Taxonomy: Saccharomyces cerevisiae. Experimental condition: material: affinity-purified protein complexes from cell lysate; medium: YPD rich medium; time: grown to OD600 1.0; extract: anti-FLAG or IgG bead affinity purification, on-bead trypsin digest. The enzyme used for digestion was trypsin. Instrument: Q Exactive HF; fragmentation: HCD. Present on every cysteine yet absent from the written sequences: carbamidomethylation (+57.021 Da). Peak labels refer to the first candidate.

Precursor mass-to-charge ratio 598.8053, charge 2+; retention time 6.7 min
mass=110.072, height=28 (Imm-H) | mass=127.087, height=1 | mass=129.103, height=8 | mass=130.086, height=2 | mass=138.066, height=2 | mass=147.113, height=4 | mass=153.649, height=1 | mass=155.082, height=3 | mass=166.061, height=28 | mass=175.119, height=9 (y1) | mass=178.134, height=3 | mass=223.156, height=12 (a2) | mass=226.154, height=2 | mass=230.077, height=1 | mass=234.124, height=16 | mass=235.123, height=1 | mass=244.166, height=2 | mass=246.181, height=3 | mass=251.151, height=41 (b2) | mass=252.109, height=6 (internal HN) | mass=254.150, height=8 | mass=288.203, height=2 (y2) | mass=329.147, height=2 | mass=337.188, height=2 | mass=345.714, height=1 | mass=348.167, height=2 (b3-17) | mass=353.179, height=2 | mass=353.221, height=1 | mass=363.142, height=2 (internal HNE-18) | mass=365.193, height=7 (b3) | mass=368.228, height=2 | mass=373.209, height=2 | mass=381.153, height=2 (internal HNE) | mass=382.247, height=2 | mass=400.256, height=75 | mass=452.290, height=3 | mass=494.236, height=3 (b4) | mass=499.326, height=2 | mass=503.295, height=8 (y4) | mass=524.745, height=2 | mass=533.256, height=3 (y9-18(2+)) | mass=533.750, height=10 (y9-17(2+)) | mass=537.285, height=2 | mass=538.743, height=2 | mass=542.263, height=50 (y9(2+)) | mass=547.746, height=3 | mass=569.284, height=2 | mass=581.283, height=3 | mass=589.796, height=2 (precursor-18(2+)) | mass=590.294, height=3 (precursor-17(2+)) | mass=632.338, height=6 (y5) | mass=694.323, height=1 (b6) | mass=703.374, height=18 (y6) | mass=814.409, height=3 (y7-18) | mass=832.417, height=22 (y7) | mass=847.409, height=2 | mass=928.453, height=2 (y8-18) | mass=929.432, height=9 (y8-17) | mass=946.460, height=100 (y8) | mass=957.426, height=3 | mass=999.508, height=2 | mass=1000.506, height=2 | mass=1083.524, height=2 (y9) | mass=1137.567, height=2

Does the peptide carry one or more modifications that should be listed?
None.

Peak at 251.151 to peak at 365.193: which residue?
The residue mass of asparagine (N) is 114.043, which matches the gap of 114.042.

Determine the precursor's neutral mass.
The expression (m/z − 1.00728) × 2 evaluates to 1195.596 Da.

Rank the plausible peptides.
IHNEAESQLR (prob. 99%)

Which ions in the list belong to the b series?
b2, b3, b4 and b6.

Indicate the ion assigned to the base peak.
It is y8 at m/z 946.460: the last 8 residues (NEAESQLR), charge 1+.

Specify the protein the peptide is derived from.
Fatty acid synthase subunit alpha (FAS2, P19097), residues 1493 to 1502.